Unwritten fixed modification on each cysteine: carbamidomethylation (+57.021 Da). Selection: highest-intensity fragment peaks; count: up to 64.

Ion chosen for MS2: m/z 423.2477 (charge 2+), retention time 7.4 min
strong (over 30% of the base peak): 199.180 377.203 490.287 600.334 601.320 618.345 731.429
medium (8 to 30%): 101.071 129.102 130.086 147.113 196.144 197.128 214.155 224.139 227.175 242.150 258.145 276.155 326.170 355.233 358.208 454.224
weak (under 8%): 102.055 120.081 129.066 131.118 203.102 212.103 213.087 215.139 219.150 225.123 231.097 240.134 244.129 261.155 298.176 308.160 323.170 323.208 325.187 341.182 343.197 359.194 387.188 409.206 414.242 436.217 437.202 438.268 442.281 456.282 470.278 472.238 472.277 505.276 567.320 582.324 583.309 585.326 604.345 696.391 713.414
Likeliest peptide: QLVFPNK
Est. probability: 99%
Molecular formula: C40H64N10O10
Bonds covered: 5 of 6
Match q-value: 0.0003
Order taken from the database: Q1-L2
Assigned peaks:
- a1, 101.071
- immonium F, 120.081
- y1-H2O, 129.102
- y1-NH3, 130.086
- y1, 147.113
- a2, 214.155
- b2-H2O, 224.139
- b2-NH3, 225.123
- b2, 242.150
- y2-NH3, 244.129
- y2, 261.155
- b3-H2O, 323.208
- y3-NH3, 341.182
- y3, 358.208
- p-H2O 2+, 414.242
- b4-H2O, 470.278
- y4, 505.276
- y5, 604.345

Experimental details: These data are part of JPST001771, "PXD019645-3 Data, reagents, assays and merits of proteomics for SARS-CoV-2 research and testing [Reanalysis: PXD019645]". Conditions of this sample: material: cells. Enzyme: trypsin. The measurements were made on Orbitrap Fusion Lumos.